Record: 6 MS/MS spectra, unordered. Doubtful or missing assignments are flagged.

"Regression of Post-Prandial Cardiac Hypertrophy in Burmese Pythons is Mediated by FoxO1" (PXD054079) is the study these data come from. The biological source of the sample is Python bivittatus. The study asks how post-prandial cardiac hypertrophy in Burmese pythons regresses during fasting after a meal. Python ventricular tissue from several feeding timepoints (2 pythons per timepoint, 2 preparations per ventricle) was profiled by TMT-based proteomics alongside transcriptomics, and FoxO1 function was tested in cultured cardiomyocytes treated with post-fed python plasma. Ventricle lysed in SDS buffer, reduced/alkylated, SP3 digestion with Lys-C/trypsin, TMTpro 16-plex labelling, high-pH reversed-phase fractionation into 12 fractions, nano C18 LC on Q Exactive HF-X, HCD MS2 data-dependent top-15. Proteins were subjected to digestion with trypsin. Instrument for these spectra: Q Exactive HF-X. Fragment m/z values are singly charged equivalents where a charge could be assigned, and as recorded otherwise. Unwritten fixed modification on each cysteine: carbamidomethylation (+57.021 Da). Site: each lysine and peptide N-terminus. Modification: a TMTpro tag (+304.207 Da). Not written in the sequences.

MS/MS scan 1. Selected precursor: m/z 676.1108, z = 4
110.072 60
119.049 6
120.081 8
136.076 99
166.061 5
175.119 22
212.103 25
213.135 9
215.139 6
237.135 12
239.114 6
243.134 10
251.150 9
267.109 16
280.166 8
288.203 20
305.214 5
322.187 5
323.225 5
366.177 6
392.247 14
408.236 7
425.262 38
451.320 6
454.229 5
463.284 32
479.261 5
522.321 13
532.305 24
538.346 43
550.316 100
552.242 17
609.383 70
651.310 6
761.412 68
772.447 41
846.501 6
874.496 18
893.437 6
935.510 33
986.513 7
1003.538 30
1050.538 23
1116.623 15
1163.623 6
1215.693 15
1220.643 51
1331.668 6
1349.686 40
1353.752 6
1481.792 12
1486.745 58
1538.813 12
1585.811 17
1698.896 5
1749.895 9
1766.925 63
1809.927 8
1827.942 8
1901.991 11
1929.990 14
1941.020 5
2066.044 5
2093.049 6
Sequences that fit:
#1 SASPNIEIVHEGLDYYALHIR, very high, 99%
Annotated peaks:
- H immonium, 110.072
- Y immonium, 136.076
- y1, 175.119
- int(PN), 212.103
- y3^2, 213.135
- int(IE-CO), 215.139
- int(VH), 237.135
- int(HE-CO), 239.114
- int(IE), 243.134
- int(LH), 251.150
- int(HE), 267.109
- y2, 288.203
- intact tag, 305.214
- int(ALH), 322.187
- int(VHE), 366.177
- b1, 392.247
- y3-NH3, 408.236
- y3, 425.262
- int(PNIE), 454.229
- b2, 463.284
- int(EIVH), 479.261
- a3, 522.321
- b3-H2O, 532.305
- y4, 538.346
- b3, 550.316
- y5, 609.383
- b5, 761.412
- y6, 772.447
- a6, 846.501
- b6, 874.496
- y7, 935.510
- b7-NH3, 986.513
- b7, 1003.538
- y8, 1050.538
- b8, 1116.623
- y9, 1163.623
- b9, 1215.693
- y10, 1220.643
- y11-H2O, 1331.668
- y11, 1349.686
- b11, 1481.792
- y12, 1486.745
- b12, 1538.813
- y13, 1585.811
- y14, 1698.896
- b14-NH3, 1749.895
- b14, 1766.925
- y15-H2O, 1809.927
- y15, 1827.942
- a15, 1901.991
- b15, 1929.990
- y16, 1941.020
- b16, 2093.049

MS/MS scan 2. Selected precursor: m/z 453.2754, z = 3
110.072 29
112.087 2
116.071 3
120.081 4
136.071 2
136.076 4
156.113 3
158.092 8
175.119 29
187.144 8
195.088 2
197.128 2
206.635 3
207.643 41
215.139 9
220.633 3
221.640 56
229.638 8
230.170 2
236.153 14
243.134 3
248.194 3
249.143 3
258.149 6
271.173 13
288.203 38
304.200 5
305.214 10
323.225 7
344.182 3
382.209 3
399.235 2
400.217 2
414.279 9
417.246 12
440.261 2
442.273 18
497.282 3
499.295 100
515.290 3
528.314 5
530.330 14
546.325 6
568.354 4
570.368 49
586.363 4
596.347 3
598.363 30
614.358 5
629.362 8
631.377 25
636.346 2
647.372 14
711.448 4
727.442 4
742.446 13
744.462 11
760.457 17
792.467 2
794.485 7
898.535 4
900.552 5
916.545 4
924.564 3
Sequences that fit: no peptide assigned

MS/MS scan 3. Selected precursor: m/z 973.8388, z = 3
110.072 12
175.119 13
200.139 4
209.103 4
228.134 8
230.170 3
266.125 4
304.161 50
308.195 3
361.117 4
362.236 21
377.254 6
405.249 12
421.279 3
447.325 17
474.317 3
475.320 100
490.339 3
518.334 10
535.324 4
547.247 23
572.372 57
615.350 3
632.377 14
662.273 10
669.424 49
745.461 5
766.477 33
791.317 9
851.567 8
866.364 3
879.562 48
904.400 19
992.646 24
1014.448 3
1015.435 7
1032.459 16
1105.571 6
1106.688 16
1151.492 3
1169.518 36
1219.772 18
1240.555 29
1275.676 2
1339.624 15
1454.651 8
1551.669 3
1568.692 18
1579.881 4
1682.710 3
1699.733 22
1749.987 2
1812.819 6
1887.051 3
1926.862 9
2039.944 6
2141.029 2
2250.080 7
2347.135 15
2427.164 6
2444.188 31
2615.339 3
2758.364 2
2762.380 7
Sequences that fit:
#1 GLPPPILNIMNDVAHQLEDQDER selected as M+1, very high, 99%
Annotated peaks:
- H immonium, 110.072
- y1, 175.119
- int(LN-CO), 200.139
- int(AH), 209.103
- int(LN), 228.134
- int(HQ), 266.125
- y2, 304.161
- int(LPP), 308.195
- int(MND), 361.117
- b1, 362.236
- int(LPPP), 405.249
- int(PPIL), 421.279
- a2, 447.325
- b2, 475.320
- int(PPPIL), 518.334
- int(PPILN), 535.324
- y4, 547.247
- b3, 572.372
- int(PPPILN), 632.377
- y5, 662.273
- b4, 669.424
- b5, 766.477
- y6, 791.317
- a6, 851.567
- b6, 879.562
- y7, 904.400
- b7, 992.646
- y8-H2O, 1014.448
- y8-NH3, 1015.435
- y8, 1032.459
- b8, 1106.688
- y9, 1169.518
- b9, 1219.772
- y10, 1240.555
- y11, 1339.624
- y12, 1454.651
- y13-NH3, 1551.669
- y13, 1568.692
- b12, 1579.881
- y14-NH3, 1682.710
- y14, 1699.733
- b14, 1749.987
- y15, 1812.819
- b15, 1887.051
- y16, 1926.862
- y17, 2039.944
- y19, 2250.080
- y20, 2347.135
- y21-NH3, 2427.164
- y21, 2444.188
- b21, 2615.339

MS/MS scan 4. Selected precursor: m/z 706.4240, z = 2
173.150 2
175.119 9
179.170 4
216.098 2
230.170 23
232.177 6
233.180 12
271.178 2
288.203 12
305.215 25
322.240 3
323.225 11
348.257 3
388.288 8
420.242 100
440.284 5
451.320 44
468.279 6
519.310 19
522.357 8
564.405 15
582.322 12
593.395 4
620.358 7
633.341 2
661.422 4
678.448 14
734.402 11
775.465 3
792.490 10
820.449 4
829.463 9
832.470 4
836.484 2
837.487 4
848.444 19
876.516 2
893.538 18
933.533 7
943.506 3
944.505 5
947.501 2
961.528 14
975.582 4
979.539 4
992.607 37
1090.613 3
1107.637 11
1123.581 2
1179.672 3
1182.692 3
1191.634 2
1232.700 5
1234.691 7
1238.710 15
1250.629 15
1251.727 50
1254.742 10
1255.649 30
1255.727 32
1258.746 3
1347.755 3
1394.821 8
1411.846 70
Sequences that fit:
#1 N[Deamidated]VTNNLK, very high, 99%
Annotated peaks:
- int(TN), 216.098
- intact tag, 305.215
- b1, 420.242
- y1, 451.320
- b2, 519.310
- y2, 564.405
- b3, 620.358
- y3-NH3, 661.422
- y3, 678.448
- b4, 734.402
- y4-NH3, 775.465
- y4, 792.490
- a5, 820.449
- b5, 848.444
- y5-NH3, 876.516
- y5, 893.538
- a6, 933.533
- b6-NH3, 944.505
- b6, 961.528
- y6-NH3, 975.582
- y6, 992.607
- p, 1411.846

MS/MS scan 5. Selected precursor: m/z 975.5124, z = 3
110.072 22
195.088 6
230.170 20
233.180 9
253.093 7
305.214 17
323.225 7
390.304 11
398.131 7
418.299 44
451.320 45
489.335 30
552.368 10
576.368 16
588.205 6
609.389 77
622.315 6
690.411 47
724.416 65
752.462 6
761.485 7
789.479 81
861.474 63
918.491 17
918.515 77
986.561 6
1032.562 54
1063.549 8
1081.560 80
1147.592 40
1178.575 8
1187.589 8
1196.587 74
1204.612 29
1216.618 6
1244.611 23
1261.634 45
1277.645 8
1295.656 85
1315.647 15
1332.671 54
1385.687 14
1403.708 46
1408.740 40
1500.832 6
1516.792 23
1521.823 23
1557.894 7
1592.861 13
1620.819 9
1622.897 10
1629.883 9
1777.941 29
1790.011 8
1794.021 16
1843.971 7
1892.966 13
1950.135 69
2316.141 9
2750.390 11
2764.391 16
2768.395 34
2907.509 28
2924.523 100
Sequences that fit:
#1 LASNVENN[Deamidated]GGAALIVDYGHDGTK, very high, 99%
Annotated peaks:
- H immonium, 110.072
- int(GH), 195.088
- int(HD), 253.093
- intact tag, 305.214
- a1, 390.304
- b1, 418.299
- y1, 451.320
- b2, 489.335
- y2, 552.368
- b3, 576.368
- y3, 609.389
- b4, 690.411
- y4, 724.416
- a5, 761.485
- b5, 789.479
- y5, 861.474
- y6, 918.491
- b6, 918.515
- b7, 1032.562
- y7-H2O, 1063.549
- y7, 1081.560
- b8, 1147.592
- y8-H2O, 1178.575
- b9-NH3, 1187.589
- y8, 1196.587
- b9, 1204.612
- b10-NH3, 1244.611
- b10, 1261.634
- y9-H2O, 1277.645
- y9, 1295.656
- b11-NH3, 1315.647
- b11, 1332.671
- b12-H2O, 1385.687
- b12, 1403.708
- y10, 1408.740
- b13, 1516.792
- y11, 1521.823
- y12, 1592.861
- b14, 1629.883
- y15, 1777.941
- b16, 1843.971
- y16, 1892.966
- b20, 2316.141
- p, 2924.523

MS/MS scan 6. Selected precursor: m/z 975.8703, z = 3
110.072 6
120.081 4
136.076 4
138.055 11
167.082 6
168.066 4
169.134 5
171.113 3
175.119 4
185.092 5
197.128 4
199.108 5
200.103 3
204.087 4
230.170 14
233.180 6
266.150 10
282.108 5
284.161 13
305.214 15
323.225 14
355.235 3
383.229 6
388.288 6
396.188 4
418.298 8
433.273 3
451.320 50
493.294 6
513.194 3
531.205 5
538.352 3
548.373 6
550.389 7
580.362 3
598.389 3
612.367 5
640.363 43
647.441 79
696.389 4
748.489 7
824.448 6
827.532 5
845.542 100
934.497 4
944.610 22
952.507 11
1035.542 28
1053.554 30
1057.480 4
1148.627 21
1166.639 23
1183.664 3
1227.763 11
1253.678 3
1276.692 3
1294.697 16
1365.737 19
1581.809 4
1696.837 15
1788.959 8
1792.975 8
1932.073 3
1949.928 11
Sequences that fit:
#1 STFPSQTIQASEDPSVVPTPVK selected as M+2, very high, 99%
Annotated peaks:
- F immonium, 120.081
- int(PS-H2O), 167.082
- int(VP-CO), 169.134
- int(PT-CO), 171.113
- int(PS), 185.092
- int(VP), 197.128
- int(PT), 199.108
- int(QA), 200.103
- int(PSV-H2O), 266.150
- int(PSV), 284.161
- intact tag, 305.214
- int(PSVV), 383.229
- y1, 451.320
- b2, 493.294
- y2, 550.389
- a3, 612.367
- b3, 640.363
- y3, 647.441
- y4, 748.489
- b5, 824.448
- y5-H2O, 827.532
- y5, 845.542
- b6-H2O, 934.497
- y6, 944.610
- b6, 952.507
- b7-H2O, 1035.542
- b7, 1053.554
- b8-H2O, 1148.627
- b8, 1166.639
- y9, 1227.763
- b9-H2O, 1276.692
- b9, 1294.697
- b10, 1365.737
- b12, 1581.809
- b13, 1696.837